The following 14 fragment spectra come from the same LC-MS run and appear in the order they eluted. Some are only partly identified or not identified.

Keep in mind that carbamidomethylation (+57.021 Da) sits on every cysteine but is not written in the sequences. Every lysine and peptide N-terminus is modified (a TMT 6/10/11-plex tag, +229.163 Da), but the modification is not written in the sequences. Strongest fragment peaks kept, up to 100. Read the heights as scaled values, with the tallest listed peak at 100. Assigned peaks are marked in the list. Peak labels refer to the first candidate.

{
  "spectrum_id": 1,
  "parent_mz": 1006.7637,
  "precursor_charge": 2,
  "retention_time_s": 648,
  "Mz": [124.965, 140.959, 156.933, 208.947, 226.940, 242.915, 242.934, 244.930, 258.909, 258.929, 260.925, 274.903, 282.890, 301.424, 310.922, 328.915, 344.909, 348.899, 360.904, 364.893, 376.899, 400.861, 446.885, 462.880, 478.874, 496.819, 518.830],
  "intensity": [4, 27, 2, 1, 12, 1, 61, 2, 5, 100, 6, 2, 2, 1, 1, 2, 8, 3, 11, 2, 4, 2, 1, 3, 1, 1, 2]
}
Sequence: no peptide assigned

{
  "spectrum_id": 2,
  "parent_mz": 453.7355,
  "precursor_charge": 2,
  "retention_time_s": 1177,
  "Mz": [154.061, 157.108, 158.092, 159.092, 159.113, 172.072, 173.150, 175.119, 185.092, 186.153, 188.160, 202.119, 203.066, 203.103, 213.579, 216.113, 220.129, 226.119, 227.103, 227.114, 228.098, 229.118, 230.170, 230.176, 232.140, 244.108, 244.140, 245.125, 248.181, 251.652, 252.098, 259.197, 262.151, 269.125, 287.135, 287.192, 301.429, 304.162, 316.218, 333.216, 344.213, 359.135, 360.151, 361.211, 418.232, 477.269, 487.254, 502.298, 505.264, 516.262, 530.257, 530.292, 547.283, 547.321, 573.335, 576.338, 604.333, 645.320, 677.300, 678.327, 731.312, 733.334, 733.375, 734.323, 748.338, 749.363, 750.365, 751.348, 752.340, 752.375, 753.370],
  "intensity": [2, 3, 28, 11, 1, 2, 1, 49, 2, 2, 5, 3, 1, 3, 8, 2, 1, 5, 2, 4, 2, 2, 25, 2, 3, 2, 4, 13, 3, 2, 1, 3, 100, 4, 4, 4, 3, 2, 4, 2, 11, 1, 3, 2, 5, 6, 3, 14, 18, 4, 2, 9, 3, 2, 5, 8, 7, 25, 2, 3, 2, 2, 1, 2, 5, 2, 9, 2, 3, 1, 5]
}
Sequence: unassigned

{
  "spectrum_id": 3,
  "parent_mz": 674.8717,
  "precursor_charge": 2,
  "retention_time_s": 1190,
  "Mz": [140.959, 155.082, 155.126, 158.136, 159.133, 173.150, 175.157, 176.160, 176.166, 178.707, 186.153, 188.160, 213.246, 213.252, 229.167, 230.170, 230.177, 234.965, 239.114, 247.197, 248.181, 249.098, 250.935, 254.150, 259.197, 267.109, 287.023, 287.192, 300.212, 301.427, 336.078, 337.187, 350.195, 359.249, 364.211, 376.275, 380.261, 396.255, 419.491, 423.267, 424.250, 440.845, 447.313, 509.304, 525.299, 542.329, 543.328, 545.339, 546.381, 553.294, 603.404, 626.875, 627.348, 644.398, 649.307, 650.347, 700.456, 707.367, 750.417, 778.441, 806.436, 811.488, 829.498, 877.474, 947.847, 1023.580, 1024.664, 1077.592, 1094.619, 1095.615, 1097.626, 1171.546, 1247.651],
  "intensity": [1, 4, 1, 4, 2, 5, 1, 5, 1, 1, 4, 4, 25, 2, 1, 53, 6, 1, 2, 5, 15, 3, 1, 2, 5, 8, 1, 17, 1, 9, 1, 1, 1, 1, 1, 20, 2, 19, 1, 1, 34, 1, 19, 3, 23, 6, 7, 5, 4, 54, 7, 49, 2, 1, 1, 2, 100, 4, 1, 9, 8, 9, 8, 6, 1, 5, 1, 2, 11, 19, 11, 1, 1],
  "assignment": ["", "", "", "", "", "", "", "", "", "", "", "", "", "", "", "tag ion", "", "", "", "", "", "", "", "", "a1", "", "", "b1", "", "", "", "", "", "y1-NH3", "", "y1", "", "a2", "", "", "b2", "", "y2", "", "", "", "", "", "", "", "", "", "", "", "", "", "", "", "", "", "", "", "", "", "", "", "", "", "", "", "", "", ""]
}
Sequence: GHM[Oxidation]TTEAK (confidence 0.65)

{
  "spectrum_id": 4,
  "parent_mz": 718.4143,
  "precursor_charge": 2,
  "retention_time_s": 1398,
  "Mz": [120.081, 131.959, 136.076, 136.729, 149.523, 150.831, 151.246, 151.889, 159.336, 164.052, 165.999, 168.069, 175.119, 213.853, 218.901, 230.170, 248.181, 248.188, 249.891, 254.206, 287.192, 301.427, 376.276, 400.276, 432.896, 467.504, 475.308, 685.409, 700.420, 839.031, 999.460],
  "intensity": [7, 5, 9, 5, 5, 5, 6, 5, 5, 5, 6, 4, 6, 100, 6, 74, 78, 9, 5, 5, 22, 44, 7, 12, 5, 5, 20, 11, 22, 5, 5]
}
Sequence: no reliable match

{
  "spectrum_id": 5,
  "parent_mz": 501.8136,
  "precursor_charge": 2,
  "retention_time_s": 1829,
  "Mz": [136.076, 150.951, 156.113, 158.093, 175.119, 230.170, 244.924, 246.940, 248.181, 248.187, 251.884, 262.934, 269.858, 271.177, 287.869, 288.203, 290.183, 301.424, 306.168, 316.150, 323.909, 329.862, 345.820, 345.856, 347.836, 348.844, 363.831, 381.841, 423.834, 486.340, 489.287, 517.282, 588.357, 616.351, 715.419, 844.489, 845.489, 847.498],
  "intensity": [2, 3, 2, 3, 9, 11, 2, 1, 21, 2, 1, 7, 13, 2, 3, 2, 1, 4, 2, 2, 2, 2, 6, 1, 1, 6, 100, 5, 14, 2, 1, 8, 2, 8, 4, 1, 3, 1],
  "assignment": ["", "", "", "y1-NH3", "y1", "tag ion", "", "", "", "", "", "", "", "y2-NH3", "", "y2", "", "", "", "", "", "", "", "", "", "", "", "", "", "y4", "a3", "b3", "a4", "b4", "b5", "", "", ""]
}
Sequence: ASEVVLR (confidence 0.70)

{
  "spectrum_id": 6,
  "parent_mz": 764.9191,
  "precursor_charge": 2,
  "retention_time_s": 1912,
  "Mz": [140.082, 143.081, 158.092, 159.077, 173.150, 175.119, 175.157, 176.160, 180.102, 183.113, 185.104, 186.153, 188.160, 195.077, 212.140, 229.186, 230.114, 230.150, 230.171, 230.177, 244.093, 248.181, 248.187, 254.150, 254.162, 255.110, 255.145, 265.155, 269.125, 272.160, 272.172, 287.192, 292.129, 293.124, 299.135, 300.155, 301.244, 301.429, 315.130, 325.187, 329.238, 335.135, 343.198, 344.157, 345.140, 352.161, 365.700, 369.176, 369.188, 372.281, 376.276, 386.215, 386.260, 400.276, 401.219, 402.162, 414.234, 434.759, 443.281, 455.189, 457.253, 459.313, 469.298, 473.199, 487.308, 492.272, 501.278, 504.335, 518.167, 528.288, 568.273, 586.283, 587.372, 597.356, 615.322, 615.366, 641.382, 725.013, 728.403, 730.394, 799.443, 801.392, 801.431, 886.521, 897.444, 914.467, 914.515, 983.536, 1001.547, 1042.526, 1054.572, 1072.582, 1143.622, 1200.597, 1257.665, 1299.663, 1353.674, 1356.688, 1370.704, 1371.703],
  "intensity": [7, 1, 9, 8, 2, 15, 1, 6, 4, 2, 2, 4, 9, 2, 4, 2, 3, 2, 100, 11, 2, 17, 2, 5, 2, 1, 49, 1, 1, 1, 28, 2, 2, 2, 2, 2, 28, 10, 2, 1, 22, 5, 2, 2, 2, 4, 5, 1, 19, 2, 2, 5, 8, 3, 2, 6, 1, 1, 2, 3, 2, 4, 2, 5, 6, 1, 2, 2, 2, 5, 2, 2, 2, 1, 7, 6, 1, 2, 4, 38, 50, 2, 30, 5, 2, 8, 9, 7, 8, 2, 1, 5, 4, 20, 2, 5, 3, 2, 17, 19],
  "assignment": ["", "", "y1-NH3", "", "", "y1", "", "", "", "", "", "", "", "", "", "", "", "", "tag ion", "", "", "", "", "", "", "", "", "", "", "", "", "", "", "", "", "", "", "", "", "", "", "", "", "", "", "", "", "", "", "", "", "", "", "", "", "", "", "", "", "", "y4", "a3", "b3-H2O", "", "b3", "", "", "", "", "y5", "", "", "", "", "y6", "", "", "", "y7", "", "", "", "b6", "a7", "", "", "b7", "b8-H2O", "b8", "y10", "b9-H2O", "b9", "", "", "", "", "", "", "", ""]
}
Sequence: ISGGEQLSAQPGR (confidence 0.25); alternatively ISGGELQSAQGPR (confidence 0.20); alternatively ISGGELQSAQPGR (confidence 0.10)

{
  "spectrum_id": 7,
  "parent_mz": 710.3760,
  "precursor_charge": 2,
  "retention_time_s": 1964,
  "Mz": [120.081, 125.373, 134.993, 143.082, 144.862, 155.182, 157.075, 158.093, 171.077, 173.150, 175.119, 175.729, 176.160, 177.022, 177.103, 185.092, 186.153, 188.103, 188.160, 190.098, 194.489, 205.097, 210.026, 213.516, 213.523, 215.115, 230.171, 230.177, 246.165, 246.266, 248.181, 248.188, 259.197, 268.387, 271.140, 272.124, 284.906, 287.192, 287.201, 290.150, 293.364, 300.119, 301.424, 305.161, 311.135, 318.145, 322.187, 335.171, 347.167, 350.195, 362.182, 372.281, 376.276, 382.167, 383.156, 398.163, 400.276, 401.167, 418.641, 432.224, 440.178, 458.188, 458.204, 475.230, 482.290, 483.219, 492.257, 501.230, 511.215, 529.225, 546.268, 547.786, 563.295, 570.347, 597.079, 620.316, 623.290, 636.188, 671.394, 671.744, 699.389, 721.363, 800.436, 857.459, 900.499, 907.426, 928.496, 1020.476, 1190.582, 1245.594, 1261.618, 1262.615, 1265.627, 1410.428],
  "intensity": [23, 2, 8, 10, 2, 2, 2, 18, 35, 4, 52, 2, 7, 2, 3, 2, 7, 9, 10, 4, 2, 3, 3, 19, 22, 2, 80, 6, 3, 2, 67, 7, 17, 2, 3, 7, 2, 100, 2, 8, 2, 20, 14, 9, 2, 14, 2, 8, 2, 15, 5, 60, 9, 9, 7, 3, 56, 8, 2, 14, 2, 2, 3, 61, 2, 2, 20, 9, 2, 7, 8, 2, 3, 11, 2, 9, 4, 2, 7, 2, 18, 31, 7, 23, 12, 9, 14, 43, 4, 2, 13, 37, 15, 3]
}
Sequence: none found

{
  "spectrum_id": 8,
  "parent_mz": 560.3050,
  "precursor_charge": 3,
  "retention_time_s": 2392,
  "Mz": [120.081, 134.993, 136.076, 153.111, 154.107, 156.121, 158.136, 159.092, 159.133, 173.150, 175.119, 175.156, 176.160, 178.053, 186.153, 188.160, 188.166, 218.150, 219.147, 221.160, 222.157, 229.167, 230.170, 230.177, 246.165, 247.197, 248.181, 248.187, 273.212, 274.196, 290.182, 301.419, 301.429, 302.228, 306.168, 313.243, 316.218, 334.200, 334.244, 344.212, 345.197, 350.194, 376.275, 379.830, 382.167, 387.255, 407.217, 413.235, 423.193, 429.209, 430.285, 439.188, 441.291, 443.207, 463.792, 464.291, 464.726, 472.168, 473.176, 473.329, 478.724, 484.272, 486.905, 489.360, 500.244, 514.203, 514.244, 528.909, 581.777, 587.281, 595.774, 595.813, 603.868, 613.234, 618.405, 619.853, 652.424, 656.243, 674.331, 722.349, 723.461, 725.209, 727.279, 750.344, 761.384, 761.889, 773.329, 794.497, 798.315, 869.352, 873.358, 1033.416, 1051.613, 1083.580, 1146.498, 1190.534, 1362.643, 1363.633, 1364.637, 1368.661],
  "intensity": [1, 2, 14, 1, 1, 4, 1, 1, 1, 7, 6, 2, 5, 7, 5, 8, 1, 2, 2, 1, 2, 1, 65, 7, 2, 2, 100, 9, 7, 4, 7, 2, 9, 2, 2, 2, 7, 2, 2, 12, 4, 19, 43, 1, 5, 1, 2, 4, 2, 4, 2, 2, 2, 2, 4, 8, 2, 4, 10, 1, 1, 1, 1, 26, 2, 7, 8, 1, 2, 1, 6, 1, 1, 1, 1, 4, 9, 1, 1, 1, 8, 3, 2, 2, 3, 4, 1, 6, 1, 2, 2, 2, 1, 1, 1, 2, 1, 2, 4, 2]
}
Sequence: no reliable match

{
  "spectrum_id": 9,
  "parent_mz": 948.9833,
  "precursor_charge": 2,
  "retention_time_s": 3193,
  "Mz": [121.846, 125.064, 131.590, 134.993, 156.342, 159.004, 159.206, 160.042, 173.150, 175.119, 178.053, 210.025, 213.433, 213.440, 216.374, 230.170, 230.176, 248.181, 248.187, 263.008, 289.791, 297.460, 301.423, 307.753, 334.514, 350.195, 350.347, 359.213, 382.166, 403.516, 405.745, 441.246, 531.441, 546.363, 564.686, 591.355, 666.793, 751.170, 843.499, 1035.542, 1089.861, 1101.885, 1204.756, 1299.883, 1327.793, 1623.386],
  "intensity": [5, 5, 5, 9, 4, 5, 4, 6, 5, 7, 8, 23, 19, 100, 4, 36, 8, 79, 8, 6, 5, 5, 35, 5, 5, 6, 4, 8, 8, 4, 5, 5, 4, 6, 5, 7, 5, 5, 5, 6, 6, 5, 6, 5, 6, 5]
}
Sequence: no reliable match

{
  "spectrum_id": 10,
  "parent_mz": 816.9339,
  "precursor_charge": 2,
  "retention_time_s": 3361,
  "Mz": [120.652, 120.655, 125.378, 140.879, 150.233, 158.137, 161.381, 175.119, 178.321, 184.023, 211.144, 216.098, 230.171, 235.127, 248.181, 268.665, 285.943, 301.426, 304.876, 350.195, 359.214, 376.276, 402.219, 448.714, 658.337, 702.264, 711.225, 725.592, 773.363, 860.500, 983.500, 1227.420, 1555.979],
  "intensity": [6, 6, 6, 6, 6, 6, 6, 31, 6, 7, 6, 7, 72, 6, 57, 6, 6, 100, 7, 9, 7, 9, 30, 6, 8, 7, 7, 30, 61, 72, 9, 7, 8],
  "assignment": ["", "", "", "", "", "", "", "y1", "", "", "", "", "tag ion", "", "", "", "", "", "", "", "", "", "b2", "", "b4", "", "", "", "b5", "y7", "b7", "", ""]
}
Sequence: GDQQDPLLSQFR (confidence 0.85)
Elemental formula: C68[13C]4H114N19[15N]O23 | Calculated monoisotopic mass: 1631.8470 Da | Mass error: +3.8 ppm | Stretches of unproven order: G1-D2, P6-L7, L8-F11

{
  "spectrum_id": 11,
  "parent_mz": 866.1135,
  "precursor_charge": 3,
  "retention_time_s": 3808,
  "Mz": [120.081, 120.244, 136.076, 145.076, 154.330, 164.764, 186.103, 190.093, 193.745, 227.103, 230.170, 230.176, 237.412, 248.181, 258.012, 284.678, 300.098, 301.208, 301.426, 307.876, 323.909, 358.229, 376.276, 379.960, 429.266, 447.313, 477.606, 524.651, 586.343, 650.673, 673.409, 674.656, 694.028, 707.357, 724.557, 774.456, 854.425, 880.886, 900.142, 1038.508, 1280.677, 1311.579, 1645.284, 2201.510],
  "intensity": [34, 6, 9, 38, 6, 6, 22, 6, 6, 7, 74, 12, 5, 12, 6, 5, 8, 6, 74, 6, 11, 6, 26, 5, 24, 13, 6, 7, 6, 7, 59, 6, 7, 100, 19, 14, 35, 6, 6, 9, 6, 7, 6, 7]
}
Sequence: not identified

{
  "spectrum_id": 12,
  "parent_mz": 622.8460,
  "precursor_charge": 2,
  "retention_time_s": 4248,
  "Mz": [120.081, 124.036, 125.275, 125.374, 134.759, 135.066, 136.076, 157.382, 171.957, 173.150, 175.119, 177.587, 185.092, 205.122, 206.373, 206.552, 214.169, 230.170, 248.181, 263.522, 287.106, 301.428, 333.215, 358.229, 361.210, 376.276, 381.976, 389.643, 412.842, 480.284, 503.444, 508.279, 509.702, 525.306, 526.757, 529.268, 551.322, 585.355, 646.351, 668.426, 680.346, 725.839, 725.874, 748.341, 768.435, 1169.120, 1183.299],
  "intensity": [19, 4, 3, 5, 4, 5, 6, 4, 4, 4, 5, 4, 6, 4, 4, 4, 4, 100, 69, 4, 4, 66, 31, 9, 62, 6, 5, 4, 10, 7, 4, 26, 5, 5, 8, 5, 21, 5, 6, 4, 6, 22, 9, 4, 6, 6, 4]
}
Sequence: unidentified

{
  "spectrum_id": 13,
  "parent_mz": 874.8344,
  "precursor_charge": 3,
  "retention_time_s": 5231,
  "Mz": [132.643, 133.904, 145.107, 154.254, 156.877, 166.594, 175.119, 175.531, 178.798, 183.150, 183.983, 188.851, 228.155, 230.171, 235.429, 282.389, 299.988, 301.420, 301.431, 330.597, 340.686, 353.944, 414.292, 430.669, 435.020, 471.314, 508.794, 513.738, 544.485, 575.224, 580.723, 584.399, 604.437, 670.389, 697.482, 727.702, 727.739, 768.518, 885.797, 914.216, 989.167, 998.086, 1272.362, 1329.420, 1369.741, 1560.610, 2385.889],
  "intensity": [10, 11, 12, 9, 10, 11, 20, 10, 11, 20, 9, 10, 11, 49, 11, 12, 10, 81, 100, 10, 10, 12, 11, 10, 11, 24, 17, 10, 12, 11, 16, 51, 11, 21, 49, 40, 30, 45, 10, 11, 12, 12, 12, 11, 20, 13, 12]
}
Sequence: no reliable match

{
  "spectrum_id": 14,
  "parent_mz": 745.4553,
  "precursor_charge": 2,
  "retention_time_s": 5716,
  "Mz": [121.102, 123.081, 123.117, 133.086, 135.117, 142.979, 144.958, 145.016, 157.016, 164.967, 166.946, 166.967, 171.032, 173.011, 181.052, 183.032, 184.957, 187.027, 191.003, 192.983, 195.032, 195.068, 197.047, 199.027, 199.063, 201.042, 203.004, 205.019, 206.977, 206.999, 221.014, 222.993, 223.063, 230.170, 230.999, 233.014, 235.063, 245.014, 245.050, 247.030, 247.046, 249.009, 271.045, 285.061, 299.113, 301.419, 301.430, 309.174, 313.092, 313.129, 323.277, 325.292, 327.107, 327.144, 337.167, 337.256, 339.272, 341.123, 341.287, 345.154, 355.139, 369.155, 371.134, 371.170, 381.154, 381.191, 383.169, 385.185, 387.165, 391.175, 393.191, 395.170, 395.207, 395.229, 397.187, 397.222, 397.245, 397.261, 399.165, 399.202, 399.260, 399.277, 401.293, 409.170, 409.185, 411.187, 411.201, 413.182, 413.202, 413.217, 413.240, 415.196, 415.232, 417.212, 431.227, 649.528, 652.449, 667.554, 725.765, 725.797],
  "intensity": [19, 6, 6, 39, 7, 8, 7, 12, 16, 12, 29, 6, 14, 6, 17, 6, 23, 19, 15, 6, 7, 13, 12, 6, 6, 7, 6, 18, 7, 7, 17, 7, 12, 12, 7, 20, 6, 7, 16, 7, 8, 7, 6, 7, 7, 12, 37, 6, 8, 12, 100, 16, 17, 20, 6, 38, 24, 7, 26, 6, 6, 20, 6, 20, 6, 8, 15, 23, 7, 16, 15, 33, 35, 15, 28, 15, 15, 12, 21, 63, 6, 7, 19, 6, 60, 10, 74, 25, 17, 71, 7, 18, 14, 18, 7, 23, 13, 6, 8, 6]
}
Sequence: unidentified

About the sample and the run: The sample comes from Mus musculus. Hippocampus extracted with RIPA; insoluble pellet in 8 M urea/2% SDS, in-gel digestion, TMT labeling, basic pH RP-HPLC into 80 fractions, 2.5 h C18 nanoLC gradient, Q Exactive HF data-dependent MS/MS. Experimental condition: run type: fraction series; material: hippocampus; time: 12 months of age; extract: RIPA-insoluble fraction (8 M urea, 2% SDS); tmt mix: wild type and N40K transgenic; fraction: 35. Cleavage enzyme: trypsin. How were the spectra acquired? On Q Exactive HF, using HCD.